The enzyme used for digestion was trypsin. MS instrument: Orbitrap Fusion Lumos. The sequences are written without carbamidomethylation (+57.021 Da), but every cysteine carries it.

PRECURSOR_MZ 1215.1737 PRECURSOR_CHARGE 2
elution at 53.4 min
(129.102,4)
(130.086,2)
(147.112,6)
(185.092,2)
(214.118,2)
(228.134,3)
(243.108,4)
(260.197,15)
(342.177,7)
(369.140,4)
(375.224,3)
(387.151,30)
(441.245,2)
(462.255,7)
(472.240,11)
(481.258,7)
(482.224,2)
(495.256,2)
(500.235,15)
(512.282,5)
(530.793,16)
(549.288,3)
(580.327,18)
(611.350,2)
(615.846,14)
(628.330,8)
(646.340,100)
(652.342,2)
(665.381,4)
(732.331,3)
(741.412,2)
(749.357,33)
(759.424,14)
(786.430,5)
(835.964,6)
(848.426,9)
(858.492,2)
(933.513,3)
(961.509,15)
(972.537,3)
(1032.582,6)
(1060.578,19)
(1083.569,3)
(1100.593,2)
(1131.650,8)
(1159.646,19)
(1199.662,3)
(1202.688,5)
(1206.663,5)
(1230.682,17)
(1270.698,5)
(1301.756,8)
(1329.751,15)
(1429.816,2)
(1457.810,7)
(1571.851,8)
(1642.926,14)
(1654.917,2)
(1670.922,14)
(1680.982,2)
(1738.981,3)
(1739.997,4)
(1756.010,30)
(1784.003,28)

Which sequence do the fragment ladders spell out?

For precursor m/z 1215.1737 and charge 2+: neutral mass 2428.333 Da.

y series, read from the C-terminus, starting from water plus a proton (19.018):
y1 147.112: +128.094 = K
y2 260.197: +113.085 = L/I
y3 375.224: +115.027 = D
y4 462.255: +87.031 = S
y5 549.288: +87.033 = S
y6 646.340: +97.052 = P
y7 759.424: +113.084 = L/I
y8 858.492: +99.068 = V
y9 972.537: +114.045 = N
y10 1100.593: +128.056 = Q
y11 1199.662: +99.069 = V
y12 1270.698: +71.036 = A
y ion 1680.982: +410.284 = a gap (residues unknown)
From the last y ion to the intact peptide (MH+): 748.36 = a gap (residues unknown)

b fragments, read from the N-terminus, starting with one proton (1.007):
b ion 749.357: +748.350 = a gap (residues unknown)
b ion 848.426: +99.069 = V
b ion 961.509: +113.083 = L/I
b ion 1060.578: +99.069 = V
b ion 1159.646: +99.068 = V
b ion 1230.682: +71.036 = A
b ion 1329.751: +99.069 = V
b ion 1457.810: +128.059 = Q
b ion 1571.851: +114.041 = N
b ion 1670.922: +99.071 = V
b ion 1784.003: +113.081 = L/I

Combined: [748.350]VLVVAVQNVLPSSDLK. These steps give only the mass of each gap. Read L as L or I.

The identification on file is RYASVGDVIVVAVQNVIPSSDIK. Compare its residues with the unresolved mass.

The gap of 748.350 is RYASVGD, calculated 748.350.
The whole peptide comes to 2428.333 Da, against 2428.333 measured.

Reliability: 0.99
Marked peaks:
ion	m/z
y1-H2O	129.102
y1-NH3	130.086
y1	147.112
internal PS	185.092
internal NV	214.118
internal VQ	228.134
internal QN	243.108
y2	260.197
internal VQN	342.177
y3	375.224
internal PSSD	387.151
internal VQNV	441.245
y4	462.255
internal PSSDI	500.235
y5	549.288
b11(2+)	580.327
b12(2+)	615.846
y6-H2O	628.330
y6	646.340
b13(2+)	665.381
b7-NH3	732.331
y7-H2O	741.412
b7	749.357
y7	759.424
b15(2+)	786.430
b16(2+)	835.964
b8	848.426
y8	858.492
a9	933.513
b9	961.509
y9	972.537
a10	1032.582
b10	1060.578
y10-NH3	1083.569
y10	1100.593
a11	1131.650
b11	1159.646
y11	1199.662
a12	1202.688
precursor-NH3(2+)	1206.663
b12	1230.682
y12	1270.698
a13	1301.756
b13	1329.751
a14	1429.816
b14	1457.810
b15	1571.851
a16	1642.926
b16	1670.922
y16	1680.982
a17	1756.010
b17	1784.003